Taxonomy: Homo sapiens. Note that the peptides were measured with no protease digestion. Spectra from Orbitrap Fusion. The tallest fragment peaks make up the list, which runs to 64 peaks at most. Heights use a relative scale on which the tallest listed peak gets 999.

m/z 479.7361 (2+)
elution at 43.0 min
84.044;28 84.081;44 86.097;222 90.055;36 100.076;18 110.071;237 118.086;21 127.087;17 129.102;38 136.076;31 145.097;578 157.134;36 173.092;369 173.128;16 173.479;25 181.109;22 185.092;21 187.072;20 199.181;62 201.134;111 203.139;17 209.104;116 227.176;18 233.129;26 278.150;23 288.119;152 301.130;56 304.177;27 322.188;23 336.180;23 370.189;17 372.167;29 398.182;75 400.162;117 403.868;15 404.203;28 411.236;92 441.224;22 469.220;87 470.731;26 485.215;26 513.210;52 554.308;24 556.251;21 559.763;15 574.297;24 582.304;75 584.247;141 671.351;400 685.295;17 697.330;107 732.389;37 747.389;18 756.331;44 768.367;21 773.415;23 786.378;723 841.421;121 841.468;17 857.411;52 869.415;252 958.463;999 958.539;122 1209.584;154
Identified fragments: 86.097 is imm L/I; 90.055 is y1; 110.071 is imm H; 136.076 is imm Y; 145.097 is a2; 173.092 is b2; 181.109 is internal HA-28; 187.072 is internal AD; 203.139 is y2; 209.104 is internal HA; 288.119 is b3; 301.130 is internal YH; 322.188 is internal HAL; 336.180 is y6^2; 372.167 is internal YHA; 398.182 is internal PYH; 411.236 is y4; 469.220 is internal PYHA; 470.731 is precursor-18^2; 513.210 is internal DPYH; 574.297 is y5; 582.304 is internal PYHAL; 671.351 is y6; 685.295 is b6; 756.331 is b7; 768.367 is y7-18; 786.378 is y7; 841.421 is a8; 857.411 is y8; 869.415 is b8; 958.463 is precursor
Interpretation: TADPYHALA
Posterior probability: 99%
PTMs: none
Calculated mass: 957.4556 Da
Precursor error: +2.1 ppm
Intensity explained: 78%
Bond coverage: 8 of 8
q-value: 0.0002
Protein: RNA binding protein fox-1 homolog 2 (RBFOX2, O43251)
Location: 358-366
Species: Homo sapiens
Residues whose order the peaks leave open: none